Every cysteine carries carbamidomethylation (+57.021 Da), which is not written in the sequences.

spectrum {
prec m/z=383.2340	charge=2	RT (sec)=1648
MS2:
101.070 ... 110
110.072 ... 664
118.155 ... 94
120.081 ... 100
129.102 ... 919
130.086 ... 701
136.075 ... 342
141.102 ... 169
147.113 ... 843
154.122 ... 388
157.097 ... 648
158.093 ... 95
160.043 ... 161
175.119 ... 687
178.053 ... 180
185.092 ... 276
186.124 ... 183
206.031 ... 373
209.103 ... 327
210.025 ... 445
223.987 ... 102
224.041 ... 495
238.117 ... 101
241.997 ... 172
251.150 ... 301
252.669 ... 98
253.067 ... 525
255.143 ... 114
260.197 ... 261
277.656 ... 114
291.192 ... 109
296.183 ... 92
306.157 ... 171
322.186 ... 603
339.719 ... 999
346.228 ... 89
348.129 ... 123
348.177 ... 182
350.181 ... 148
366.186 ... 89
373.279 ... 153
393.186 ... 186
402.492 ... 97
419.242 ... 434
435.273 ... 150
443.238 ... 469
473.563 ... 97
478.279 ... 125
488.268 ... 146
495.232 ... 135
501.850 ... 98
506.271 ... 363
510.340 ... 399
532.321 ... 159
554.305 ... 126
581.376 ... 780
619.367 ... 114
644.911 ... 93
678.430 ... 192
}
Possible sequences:
* SPAHLIK (0.99)
Modifications: none | Calculated mass: 764.4545 Da | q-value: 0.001 | Precursor neutral mass: 764.453 Da
Fragment assignments: 147.113 = y1, 260.197 = y2, 373.279 = y3, 510.340 = y4, 581.376 = y5, 291.192 = y5^2, 678.430 = y6, 339.719 = y6^2, 185.092 = b2, 393.186 = b4, 506.271 = b5, 129.102 = y1-H2O, 130.086 = y1-NH3, 238.117 = b3-H2O, 157.097 = a2, 478.279 = a5, 209.103 = int AH, 251.150 = int HL, 306.157 = int PAH, 322.186 = int AHL, 419.242 = int PAHL, 435.273 = int AHLI, 532.321 = int PAHLI, 110.072 = immonium H

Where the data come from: The protease here was trypsin. Measured on Q Exactive (HCD).